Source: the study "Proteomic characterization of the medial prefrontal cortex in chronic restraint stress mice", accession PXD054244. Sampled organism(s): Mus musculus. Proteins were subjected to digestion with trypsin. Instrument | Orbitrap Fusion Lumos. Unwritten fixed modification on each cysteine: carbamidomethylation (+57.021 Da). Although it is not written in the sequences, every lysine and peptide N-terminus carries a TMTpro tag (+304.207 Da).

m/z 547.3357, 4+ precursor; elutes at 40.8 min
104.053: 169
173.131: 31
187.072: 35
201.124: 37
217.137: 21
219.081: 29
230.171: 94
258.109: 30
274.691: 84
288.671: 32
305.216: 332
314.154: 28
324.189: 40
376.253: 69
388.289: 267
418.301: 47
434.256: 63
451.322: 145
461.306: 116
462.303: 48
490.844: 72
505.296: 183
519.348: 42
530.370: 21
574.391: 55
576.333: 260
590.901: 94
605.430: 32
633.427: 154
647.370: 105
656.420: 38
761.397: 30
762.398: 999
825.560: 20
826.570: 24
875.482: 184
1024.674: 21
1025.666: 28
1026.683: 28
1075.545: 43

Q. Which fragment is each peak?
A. y1 = 451.32, y2^2+ = 274.69, y3^2+ = 490.84, y5^2+ = 590.90, y6^2+ = 656.42, b1 = 376.25, b2 = 505.30, b3 = 576.33, b4 = 647.37, b5 = 762.40, b6 = 875.48, b8-18 = 1075.55, internal SL-28 = 173.13, internal AD = 187.07, internal SL = 201.12, internal MS = 219.08, internal AAD = 258.11, internal SLK = 633.43, Imm-M = 104.05, cleaved tag = 305.22

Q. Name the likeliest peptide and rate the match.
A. AEAADLMSLKPK (confidence 0.99)

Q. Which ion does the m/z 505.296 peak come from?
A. The peak at m/z 505.296 is assigned to b2, which represents the first 2 residues (AE), charge 1+.

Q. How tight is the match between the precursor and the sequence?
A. Calculated m/z: 547.3313; error: +8.0 ppm.

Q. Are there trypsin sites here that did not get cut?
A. It has none.

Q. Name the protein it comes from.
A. Peroxiredoxin-like 2A (Prxl2a, Q9CYH2), residues 79 to 90.